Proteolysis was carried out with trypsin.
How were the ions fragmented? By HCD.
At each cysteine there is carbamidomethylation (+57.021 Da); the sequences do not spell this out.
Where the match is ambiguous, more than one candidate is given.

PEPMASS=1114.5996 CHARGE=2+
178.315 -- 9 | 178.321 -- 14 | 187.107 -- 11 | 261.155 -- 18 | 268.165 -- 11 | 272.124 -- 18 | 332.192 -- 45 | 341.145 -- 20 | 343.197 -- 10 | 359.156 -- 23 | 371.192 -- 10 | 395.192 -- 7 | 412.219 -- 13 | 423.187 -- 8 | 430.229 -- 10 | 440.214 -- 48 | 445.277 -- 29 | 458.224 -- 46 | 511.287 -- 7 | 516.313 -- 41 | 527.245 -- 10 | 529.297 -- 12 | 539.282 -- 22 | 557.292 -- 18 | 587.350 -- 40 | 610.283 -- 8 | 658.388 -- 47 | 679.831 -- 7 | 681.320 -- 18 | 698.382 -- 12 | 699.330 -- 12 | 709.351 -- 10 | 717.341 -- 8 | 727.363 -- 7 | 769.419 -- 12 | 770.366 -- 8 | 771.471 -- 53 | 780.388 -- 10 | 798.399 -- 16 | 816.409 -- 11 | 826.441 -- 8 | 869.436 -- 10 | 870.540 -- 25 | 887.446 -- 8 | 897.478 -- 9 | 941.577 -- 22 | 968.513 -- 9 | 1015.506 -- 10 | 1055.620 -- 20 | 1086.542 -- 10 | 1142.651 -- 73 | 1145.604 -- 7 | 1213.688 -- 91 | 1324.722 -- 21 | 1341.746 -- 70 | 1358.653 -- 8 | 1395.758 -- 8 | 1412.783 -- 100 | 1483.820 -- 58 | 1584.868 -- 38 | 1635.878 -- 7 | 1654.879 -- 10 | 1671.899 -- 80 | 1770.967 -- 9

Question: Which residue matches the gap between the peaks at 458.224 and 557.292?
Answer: The spacing comes out at 99.068. That corresponds to valine (V), residue mass 99.068.

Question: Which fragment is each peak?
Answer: 261.155 is y(2) +NK, 332.192 is y(3) +A, 445.277 is y(4) +I, 516.313 is y(5) +A, 587.350 is y(6) +A, 658.388 is y(7) +A, 771.471 is y(8) +L, 870.540 is y(9) +V, 941.577 is y(10) +A, 1055.620 is y(11) +N, 1142.651 is y(12) +S, 1213.688 is y(13) +A, 1341.746 is y(14) +Q, 1412.783 is y(15) +A, 1483.820 is y(16) +A, 1584.868 is y(17) +T, 1671.899 is y(18) +S, 1770.967 is y(19) +V, 187.107 is b(2) +VS, 343.197 is b(4) +VG, 458.224 is b(5) +D, 557.292 is b(6) +V, 816.409 is b(9) +STA, 887.446 is b(10) +A, 1015.506 is b(11) +Q, 1086.542 is b(12) +A, 1358.653 is b(15) +SNA, 1324.722 is y(14)-NH3, 1395.758 is y(15)-NH3, 698.382 is y(15)-NH3^2, 1654.879 is y(18)-NH3, 268.165 is b(3)-H2O, 440.214 is b(5)-H2O, 539.282 is b(6)-H2O, 727.363 is b(8)-H2O, 798.399 is b(9)-H2O, 869.436 is b(10)-H2O, 430.229 is a(5), 529.297 is a(6), 272.124 is internal VGD, 359.156 is internal SVGD, 371.192 is internal VGDV

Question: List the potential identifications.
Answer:
* VSVGDVSTAAQASNAVLAAAIANK 0.99

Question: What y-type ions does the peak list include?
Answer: y2, y3, y4, y5, y6, y7, y8, y9, y10, y11, y12, y13, y14, y15, y16, y17, y18 and y19.

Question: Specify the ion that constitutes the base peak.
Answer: Ion y(15) is the peak at m/z 1412.783: the last 15 residues (AQASNAVLAAAIANK), charge 1+.

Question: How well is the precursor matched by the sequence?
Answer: From the calculated m/z, 1114.5977, an error of +1.7 ppm follows.